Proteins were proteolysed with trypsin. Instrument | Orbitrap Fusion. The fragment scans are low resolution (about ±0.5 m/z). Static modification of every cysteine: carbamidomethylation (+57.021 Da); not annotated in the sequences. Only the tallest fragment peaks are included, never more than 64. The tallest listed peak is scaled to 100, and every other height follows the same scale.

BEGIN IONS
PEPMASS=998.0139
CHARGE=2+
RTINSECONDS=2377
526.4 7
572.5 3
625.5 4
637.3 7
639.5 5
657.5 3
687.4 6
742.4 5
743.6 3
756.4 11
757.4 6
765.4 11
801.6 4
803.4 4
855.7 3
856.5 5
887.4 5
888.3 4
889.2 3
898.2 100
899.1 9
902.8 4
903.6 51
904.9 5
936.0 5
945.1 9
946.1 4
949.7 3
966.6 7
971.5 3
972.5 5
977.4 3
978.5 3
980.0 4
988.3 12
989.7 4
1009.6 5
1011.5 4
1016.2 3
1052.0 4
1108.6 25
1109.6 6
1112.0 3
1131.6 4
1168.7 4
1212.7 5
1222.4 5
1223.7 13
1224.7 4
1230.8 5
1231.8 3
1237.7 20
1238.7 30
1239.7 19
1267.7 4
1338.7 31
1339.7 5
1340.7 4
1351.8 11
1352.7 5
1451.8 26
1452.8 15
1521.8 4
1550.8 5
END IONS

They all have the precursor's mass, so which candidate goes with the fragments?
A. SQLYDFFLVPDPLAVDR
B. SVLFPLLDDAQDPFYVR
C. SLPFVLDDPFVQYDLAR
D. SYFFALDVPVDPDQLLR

Option C, SLPFVLDDPFVQYDLAR. A count of matched b and y ions gives 0 for A, 4 for B, 14 for C and 3 for D.

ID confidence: 0.99
Matched peaks: y15²⁺ = 898.2, y11 = 1338.7, y12 = 1451.8, y9 = 1108.6, y12 M+1 = 1452.8, y10 = 1223.7, y6 = 765.4, b9-H2O = 966.6, y5 = 637.3, b5-H2O = 526.4, y9 M+1 = 1109.6, b11 = 1230.8, y11 M+1 = 1339.7, y13 = 1550.8, b6-H2O = 639.5, b11-H2O = 1212.7, b8 = 887.4, b10 = 1131.6, y8 = 1011.5, b13 = 1521.8, y10 M+1 = 1224.7, b11 M+1 = 1231.8, b6 = 657.5